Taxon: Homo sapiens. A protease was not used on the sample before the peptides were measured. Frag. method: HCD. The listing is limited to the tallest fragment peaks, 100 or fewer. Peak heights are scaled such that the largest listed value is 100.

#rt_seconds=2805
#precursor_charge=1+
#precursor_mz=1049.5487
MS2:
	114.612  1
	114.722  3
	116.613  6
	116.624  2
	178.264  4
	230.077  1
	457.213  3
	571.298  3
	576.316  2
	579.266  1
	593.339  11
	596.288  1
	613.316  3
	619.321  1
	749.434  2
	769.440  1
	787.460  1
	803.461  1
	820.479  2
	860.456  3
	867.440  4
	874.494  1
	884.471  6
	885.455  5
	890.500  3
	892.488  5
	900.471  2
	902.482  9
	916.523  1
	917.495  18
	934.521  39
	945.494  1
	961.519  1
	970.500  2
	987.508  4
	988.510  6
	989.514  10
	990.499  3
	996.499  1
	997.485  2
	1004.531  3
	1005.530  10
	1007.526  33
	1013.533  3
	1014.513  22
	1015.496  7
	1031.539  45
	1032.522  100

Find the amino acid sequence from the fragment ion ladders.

The precursor's neutral mass is 1048.541 Da, given m/z 1049.5487 and charge 1+.

We read the y series from the C-terminus, starting from water plus a proton (19.018):
y(n) 593.339: +574.321 = a gap, not read here
y(n) 749.434: +156.095 = R
y(n) 820.479: +71.045 = A
y(n) 934.521: +114.042 = N
Taking the last y ion from MH+ leaves 115.03 = D

b ladder as read from the N-terminus, with a proton (1.007) as the base:
b2 230.077: +229.070 = possibly D + N (order not shown)
b4 457.213: +227.136 = possibly A + R, or L/I + N, or Q + V (order not shown)
b5 613.316: +156.103 = R
b(n) 884.471: +271.155 = a gap, not read here
From the last b ion up to MH+ less water: 147.07 = F

From these steps alone: DNARR[gap 271.155]F.

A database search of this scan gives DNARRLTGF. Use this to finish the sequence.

LTG weighs 271.153, for the gap of 271.155.
The whole peptide comes to 1048.541 Da, against 1048.541 measured.

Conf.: secure, 99%
Identified fragments: 1032.52: precursor-NH3, 1031.54: precursor-H2O, 934.52: y8, 917.50: y8-NH3, 593.34: y5, 884.47: b8, 867.44: b8-NH3, 457.21: b4, 613.32: b5, 820.48: y7, 576.32: y5-NH3, 749.43: y6, 803.46: y7-NH3, 230.08: b2, 596.29: b5-NH3